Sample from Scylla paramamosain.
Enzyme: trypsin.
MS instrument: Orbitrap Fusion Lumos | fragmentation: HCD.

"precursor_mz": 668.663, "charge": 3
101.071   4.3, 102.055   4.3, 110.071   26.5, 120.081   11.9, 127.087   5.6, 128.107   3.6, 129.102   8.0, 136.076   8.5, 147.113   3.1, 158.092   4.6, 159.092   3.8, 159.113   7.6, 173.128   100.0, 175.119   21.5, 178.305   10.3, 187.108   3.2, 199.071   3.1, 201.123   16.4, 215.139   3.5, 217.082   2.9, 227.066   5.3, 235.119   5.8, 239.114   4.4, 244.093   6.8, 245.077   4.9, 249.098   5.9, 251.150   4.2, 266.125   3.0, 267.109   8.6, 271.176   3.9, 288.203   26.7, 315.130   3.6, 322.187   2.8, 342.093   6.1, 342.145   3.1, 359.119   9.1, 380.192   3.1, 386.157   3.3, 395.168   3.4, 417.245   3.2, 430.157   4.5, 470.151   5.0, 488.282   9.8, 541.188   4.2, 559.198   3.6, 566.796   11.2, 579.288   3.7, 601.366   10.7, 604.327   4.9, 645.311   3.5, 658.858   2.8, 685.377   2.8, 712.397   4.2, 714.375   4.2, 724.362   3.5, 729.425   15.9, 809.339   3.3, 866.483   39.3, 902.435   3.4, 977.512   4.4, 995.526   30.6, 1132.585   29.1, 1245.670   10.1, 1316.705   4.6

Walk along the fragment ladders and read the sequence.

Charge 3+ and m/z 668.663 put the neutral mass of the precursor at 2002.967 Da.

Series: y; read from: C-terminus; start: water plus a proton (19.018):
y1 175.119: +156.101 = R
y2 288.203: +113.084 = L/I
y3 417.245: +129.042 = E
y4 488.282: +71.037 = A
y5 601.366: +113.084 = L/I
y6 729.425: +128.059 = Q
y7 866.483: +137.058 = H
y8 995.526: +129.043 = E
y9 1132.585: +137.059 = H
y10 1245.670: +113.085 = L/I
y11 1316.705: +71.035 = A
Going from the last y ion to the whole peptide (MH+): 687.27 = an unassigned stretch

Sequence with mass gaps: [687.27 Da]ALHEHQLAELR. I and L are not distinguished.

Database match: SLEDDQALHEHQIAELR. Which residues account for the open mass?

SLEDDQ accounts for the 687.27 gap (calc. 687.271).
Total: 2002.971 Da calculated, 2002.967 Da from the precursor.

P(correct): 0.99
Peak labels: 175.119 [y1], 288.203 [y2], 417.245 [y3], 488.282 [y4], 601.366 [y5], 729.425 [y6], 866.483 [y7], 995.526 [y8], 1132.585 [y9], 566.796 [y9 2+], 1245.670 [y10], 1316.705 [y11], 658.858 [y11 2+], 902.435 [y15 2+], 201.123 [b2], 158.092 [y1-NH3], 271.176 [y2-NH3], 712.397 [y6-NH3], 977.512 [y8-H2O], 714.375 [y12-NH3 2+], 173.128 [a2], 217.082 [ED-CO internal], 227.066 [ED-H2O internal], 239.114 [HE-CO internal], 244.093 [DQ internal], 245.077 [ED internal], 249.098 [HE-H2O internal], 251.150 [LH internal], 266.125 [HQ internal], 267.109 [HE internal], 315.130 [DQA internal], 322.187 [ALH internal], 359.119 [DDQ internal], 380.192 [LHE internal], 395.168 [EHQ internal], 430.157 [DDQA internal], 101.071 [imm. Q], 102.055 [imm. E], 110.071 [imm. H]